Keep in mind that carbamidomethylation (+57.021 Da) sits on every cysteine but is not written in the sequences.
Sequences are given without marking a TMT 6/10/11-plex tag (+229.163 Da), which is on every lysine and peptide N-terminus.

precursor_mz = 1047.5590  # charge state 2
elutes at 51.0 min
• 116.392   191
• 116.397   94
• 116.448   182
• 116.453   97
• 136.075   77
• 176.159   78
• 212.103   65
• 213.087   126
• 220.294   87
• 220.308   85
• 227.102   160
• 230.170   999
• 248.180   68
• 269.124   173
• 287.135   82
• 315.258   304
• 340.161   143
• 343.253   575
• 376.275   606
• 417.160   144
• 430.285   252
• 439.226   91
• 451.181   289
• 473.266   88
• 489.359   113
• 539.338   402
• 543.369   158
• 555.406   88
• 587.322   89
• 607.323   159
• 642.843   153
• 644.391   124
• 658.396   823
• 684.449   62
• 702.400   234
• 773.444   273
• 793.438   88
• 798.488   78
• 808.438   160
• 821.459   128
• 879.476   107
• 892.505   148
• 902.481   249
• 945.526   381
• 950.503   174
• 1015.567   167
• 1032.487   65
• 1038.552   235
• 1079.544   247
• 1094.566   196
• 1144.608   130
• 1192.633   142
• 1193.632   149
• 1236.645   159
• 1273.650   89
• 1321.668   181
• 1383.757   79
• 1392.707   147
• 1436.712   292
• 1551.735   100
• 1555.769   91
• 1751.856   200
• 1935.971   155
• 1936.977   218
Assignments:
376.275: y1 +K
539.338: y2 +Y
702.400: y3 +Y
773.444: y4 +A
902.481: y5 +E
1015.567: y6 +I
1144.608: y7 +E
1273.650: y8 +E
1436.712: y9 +Y
1551.735: y10 +D
1751.856: y12 +SL
343.253: b1 +I
430.285: b2 +S
543.369: b3 +L
658.396: b4 +D
821.459: b5 +Y
950.503: b6 +E
1079.544: b7 +E
1192.633: b8 +I
1321.668: b9 +E
1392.707: b10 +A
1555.769: b11 +Y
315.258: a1
1038.552: parent-H2O++
136.075: imm. Y
230.170: tag ion
1193.632: b8 isotope
Peptide call: ISLDYEEIEAYYK
Match confidence: 0.99
Mods: only the fixed ones; Calculated monoisotopic mass: 2093.0974 Da; Precursor error: +2.9 ppm; Species: Oceanidesulfovibrio marinus; Order not shown by the fragments: none

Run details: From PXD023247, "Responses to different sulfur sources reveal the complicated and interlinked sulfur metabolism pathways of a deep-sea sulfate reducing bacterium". The sample was taken from Oceanidesulfovibrio marinus. Cells lysed by sonication in 8 M urea; reduced, alkylated, trypsin digested; TMT labelled, pooled; high-pH reverse-phase fractionation; nanoLC-MS/MS on Q Exactive Plus, NSI positive mode, data-dependent acquisition. Enzyme used for proteolysis: trypsin. These are HCD spectra acquired on Q Exactive Plus.